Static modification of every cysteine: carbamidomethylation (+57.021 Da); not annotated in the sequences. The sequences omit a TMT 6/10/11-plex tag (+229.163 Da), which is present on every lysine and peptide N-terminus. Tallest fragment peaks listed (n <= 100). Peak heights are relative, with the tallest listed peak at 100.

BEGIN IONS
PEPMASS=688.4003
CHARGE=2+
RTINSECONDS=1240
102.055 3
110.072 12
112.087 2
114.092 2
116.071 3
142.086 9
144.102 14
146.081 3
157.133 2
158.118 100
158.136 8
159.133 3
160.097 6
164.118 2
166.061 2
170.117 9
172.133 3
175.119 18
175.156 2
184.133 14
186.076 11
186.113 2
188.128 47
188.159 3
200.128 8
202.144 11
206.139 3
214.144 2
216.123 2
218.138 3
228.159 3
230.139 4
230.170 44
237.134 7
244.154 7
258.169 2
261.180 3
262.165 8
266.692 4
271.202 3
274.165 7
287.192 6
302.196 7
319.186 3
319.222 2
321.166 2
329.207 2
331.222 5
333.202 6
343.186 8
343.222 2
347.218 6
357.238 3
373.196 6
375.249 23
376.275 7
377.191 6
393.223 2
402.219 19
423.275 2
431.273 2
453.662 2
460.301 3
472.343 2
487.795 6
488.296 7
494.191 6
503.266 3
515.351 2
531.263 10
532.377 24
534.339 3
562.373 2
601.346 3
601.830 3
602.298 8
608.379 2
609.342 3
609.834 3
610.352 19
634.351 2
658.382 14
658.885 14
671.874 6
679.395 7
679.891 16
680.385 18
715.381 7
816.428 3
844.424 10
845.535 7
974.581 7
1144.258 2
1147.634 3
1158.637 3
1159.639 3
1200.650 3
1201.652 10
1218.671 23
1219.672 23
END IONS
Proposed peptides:
  GDEALEKR (high)
Chemical formula: C53[13C]8H104N14[15N]2O19
Calculated monoisotopic mass: 1374.7873 Da
Precursor error: -0.9 ppm
Matched intensity: 27%
Bonds covered: 7 of 7
From protein: Phosphoserine aminotransferase (Psat1, Q99K85)
Residues: 312-319
Observed mass: 1374.786 Da
Order not fixed by the main ion series: none
Identified fragments:
* 102.055 = imm(E)
* 112.087 = imm(R-NH3)
* 175.119 = y1
* 230.170 = intact tag
* 287.192 = b1
* 402.219 = b2
* 423.275 = y5²⁺
* 487.795 = y6²⁺
* 488.296 = y6²⁺+i
* 503.266 = a3
* 515.351 = y2-NH3
* 531.263 = b3
* 532.377 = y2
* 601.346 = b7²⁺
* 602.298 = b4
* 679.395 = prec-H2O²⁺
* 679.891 = prec-NH3²⁺
* 715.381 = b5
* 816.428 = a6
* 844.424 = b6
* 845.535 = y5
* 974.581 = y6

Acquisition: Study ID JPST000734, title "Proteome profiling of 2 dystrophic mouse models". The specimen is from Mus musculus. Digestion was done with trypsin. For these measurements the instrument was Q Exactive and fragmentation was done by HCD.